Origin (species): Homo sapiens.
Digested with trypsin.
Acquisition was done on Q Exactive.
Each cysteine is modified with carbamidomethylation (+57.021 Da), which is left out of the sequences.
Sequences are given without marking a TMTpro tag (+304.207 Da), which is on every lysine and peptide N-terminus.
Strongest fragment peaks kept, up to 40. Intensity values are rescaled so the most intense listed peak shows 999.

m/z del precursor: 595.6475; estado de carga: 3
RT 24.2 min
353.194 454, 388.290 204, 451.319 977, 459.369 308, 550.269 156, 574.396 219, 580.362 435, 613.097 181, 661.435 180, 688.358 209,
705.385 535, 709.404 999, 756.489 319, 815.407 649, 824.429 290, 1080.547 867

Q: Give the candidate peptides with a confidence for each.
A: REDQQDEEK, 0.99

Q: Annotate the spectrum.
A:
353.194 → b3^2+
451.319 → y1
580.362 → y2
688.358 → b3-NH3
705.385 → b3
709.404 → y3
824.429 → y4
1080.547 → y6